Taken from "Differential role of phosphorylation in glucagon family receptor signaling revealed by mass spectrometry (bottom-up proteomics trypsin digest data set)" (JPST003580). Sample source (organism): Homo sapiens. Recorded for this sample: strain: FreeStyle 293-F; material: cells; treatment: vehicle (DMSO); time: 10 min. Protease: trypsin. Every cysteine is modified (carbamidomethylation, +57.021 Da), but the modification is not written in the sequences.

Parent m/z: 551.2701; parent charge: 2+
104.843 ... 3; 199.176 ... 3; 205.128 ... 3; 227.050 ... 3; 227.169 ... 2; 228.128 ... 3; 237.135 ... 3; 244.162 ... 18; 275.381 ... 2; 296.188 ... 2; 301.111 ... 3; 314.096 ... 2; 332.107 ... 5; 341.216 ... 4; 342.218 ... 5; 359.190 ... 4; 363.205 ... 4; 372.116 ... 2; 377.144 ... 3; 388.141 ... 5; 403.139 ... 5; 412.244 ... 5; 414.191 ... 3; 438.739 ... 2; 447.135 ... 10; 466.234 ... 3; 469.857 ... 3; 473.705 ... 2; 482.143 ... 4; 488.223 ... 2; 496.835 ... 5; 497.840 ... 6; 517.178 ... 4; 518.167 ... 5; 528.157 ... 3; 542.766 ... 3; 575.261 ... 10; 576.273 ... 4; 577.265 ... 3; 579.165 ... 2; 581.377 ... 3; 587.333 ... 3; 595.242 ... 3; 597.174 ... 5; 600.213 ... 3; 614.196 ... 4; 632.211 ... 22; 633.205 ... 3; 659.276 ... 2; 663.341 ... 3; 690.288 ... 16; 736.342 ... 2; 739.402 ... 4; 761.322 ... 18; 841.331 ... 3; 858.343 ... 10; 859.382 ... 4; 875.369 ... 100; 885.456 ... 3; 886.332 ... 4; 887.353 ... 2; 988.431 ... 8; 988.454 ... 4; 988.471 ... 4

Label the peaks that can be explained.
244.162 (y2 +PK), 359.190 (y3 +D), 488.223 (y4 +E), 575.261 (y5 +S), 690.288 (y6 +D), 761.322 (y7 +A), 875.369 (y8 +N), 988.454 (y9 +I), 341.216 (b3 +IIN), 412.244 (b4 +A), 858.343 (y8-NH3), 199.176 (a2), 542.766 (parent-NH3 2+), 301.111 (int NAD), 314.096 (int DSE-H2O), 332.107 (int DSE), 388.141 (int NADS), 447.135 (int DSED)

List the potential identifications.
IINADSEDPK
Match confidence: 99%